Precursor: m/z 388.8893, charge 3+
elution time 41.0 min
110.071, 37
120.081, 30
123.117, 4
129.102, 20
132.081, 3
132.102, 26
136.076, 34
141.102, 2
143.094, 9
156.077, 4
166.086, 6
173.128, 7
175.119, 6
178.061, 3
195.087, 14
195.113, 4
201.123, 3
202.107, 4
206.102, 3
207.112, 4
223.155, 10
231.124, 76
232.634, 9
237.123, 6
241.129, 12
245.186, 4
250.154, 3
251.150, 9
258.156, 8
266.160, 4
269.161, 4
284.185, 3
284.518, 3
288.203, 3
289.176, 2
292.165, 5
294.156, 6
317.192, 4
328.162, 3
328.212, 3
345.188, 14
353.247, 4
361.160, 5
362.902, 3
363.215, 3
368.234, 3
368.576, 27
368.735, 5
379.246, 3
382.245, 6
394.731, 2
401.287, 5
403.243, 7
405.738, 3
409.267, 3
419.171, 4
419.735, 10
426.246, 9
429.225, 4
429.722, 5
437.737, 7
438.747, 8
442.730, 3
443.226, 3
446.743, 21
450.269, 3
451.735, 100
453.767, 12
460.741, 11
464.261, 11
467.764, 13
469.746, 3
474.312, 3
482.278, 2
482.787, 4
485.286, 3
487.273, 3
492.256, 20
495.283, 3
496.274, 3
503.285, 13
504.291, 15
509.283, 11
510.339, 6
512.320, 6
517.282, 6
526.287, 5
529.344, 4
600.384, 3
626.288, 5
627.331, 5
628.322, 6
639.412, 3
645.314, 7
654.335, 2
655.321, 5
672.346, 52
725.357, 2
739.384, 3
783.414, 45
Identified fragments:
H immonium	110.071
F immonium	120.081
y1	132.102
Y immonium	136.076
b2-NH3	241.129
y2	245.186
b2	258.156
a3	317.192
b5^2	328.162
b3	345.188
int(KHI)	379.246
y3	382.245
int(YKH)	429.225
b7-H2O^2	451.735
b7^2	460.741
a4	464.261
b4	492.256
y4	510.339
b8^2	517.282
b5	655.321
b6	783.414
Best hit: TRSFYKHIL (secure)
Explained intensity: 40%
Backbone bonds with an ion: 7 of 8
Measured neutral mass: 1163.646 Da
Residues whose order the peaks leave open: T1-R2

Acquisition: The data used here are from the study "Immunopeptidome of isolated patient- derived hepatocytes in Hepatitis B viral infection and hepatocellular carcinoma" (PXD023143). Sampled organism(s): Homo sapiens. No protease was added before measurement. The peptide ions were fragmented by HCD; the mass spectrometer was Orbitrap Fusion Lumos.